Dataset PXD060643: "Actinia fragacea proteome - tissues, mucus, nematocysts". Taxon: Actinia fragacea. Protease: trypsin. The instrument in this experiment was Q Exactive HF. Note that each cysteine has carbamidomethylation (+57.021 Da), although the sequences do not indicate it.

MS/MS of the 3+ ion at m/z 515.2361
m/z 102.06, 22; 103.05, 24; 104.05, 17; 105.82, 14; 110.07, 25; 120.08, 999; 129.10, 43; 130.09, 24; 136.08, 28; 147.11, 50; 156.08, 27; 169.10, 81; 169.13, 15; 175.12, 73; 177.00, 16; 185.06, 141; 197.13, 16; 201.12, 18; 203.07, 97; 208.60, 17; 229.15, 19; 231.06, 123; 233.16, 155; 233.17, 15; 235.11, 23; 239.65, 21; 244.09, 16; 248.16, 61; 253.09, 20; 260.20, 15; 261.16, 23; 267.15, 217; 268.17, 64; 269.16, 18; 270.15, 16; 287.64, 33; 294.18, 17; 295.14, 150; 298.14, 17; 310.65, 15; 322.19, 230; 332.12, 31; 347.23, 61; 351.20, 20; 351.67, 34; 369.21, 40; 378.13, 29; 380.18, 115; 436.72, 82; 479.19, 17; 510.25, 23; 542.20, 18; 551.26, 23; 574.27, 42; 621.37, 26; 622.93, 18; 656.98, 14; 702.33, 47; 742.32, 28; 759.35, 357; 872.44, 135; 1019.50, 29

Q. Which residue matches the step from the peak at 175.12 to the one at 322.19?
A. For a gap of 147.07, the match is phenylalanine (F), with residue mass 147.07.

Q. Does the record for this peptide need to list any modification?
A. No.

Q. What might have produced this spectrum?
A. DDFFFIGGAHDFR, probability 99%

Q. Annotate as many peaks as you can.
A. {"110.07": "immonium H", "120.08": "immonium F", "175.12": "y1", "203.07": "a2", "231.06": "b2", "233.16": "internal FI-CO", "253.09": "internal HD", "261.16": "internal FI", "267.15": "internal FF-CO", "287.64": "y4++", "295.14": "internal FF", "322.19": "y2", "351.67": "y6++", "378.13": "b3", "380.18": "y7++", "436.72": "y8++", "510.25": "y9++", "574.27": "y4", "702.33": "y6", "742.32": "y7-NH3", "759.35": "y7", "872.44": "y8", "1019.50": "y9"}

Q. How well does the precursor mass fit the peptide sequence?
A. Using the theoretical m/z of 515.2370, one obtains an error of -1.8 ppm.